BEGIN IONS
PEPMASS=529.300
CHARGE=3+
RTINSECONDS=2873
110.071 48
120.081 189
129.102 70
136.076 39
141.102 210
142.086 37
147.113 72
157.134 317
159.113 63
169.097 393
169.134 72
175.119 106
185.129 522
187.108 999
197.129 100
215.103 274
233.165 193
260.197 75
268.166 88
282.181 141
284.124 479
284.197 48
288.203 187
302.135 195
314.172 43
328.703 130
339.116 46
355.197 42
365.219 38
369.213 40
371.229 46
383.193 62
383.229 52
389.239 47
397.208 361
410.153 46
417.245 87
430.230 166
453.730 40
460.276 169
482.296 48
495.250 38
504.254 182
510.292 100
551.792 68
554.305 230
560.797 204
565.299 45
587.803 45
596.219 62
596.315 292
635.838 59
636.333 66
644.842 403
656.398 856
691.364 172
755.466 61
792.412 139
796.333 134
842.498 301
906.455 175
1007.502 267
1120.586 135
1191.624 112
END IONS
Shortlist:
1) LALPALTNTHHELR, 99%
Modified residues: none | Backbone bonds with an ion: 12 of 13 | Protein match: Basement membrane-specific heparan sulfate proteoglycan core protein (HSPG2, P98160) | Order not fixed by the main ion series: L1-A2
Ions assigned: 110.07 H immonium | 157.13 a2 | 175.12 y1 | 185.13 b2 | 282.18 int(ALP) | 288.20 y2 | 383.23 int(PALT) | 417.25 y3 | 430.23 y11³⁺ | 453.73 y7²⁺ | 495.25 y8-H2O²⁺ | 504.25 y8²⁺ | 551.79 y9-H2O²⁺ | 554.31 y4 | 560.80 y9²⁺ | 587.80 y10-NH3²⁺ | 596.32 y10²⁺ | 635.84 y11-H2O²⁺ | 636.33 y11-NH3²⁺ | 644.84 y11²⁺ | 691.36 y5 | 792.41 y6 | 906.46 y7 | 1007.50 y8 | 1120.59 y9 | 1191.62 y10

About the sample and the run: The analysed material came from Homo sapiens. Fragmentation used: HCD.